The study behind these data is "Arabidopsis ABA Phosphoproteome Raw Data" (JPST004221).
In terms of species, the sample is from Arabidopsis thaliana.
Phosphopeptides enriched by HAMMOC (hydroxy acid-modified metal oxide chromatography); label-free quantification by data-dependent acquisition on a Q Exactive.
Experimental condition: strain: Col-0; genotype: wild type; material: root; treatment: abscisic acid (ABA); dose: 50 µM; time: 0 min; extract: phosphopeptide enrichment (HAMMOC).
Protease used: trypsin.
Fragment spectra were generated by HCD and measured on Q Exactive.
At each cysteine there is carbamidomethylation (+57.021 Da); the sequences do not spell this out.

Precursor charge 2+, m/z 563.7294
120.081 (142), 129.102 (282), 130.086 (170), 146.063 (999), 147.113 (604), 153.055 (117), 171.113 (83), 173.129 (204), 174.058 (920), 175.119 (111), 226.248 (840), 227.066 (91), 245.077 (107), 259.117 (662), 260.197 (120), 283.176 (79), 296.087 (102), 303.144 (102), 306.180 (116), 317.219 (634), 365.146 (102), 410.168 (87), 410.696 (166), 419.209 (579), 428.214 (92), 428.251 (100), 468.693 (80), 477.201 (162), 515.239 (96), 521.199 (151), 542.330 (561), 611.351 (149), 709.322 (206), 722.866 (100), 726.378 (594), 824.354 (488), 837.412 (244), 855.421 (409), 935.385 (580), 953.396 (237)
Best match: (ac)-MEDS(ph)PQGLK (confident)
Modified residues: acetylation on the N-terminus and phosphorylation on S4; Molecular formula: C43H72N11O20PS; Bond coverage: 7 of 8; Protein match: Sister-chromatid cohesion protein 3 (SCC3, O82265); Position in protein: 1-9; Organism: Arabidopsis thaliana
What each peak is:
y1: 147.113
y2: 260.197
y3: 317.219
y5: 542.330
y6: 709.322
y7: 824.354
y8: 953.396
y8++: 477.201
b1: 174.058
y1-H2O: 129.102
y1-NH3: 130.086
y4-NH3: 428.251
y6-H3PO4: 611.351
y6-H3PO4++: 306.180
y7-H3PO4: 726.378
y8-H3PO4: 855.421
y8-H2O: 935.385
y8-H3PO4++: 428.214
y8-NH3++: 468.693
a1: 146.063
internal GL: 171.113
internal ED-H2O: 227.066
internal ED: 245.077